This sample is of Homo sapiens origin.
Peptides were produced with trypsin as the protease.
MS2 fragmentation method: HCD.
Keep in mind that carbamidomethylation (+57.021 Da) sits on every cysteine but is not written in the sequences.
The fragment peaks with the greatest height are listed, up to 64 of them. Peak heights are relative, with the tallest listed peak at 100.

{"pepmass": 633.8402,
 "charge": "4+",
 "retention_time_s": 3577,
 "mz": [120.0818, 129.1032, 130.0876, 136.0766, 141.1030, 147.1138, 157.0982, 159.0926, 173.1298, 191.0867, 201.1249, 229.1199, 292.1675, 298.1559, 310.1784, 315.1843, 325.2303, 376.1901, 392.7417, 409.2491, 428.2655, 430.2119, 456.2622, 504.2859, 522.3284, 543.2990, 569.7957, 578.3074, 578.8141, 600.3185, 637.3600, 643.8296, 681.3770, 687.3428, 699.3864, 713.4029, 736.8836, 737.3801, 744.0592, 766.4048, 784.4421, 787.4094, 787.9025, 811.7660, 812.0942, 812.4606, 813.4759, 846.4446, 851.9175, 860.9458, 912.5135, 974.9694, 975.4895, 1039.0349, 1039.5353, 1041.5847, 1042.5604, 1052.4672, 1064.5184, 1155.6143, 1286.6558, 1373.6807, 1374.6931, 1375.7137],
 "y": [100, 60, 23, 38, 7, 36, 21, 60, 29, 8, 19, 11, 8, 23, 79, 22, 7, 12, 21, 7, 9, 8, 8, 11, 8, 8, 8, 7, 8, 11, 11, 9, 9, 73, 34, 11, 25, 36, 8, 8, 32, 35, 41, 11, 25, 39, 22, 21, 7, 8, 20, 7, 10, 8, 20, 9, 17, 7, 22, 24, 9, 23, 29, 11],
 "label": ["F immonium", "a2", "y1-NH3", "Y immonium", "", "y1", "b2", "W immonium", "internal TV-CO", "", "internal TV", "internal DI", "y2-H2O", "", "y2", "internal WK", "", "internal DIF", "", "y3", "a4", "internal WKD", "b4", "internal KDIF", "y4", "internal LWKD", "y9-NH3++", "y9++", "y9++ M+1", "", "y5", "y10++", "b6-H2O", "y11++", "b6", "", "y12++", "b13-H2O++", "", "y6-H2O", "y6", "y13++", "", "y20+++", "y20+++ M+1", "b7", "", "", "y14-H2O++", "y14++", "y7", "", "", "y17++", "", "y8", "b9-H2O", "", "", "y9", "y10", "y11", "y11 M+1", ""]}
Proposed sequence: VGLWKDIFTVSMNEKFDLVYK - 99%
Modifications: none | Formula: C120H182N26O32S | Calculated mass: 2531.3134 Da | Protein's organism: Homo sapiens | Observed mass: 2531.332 Da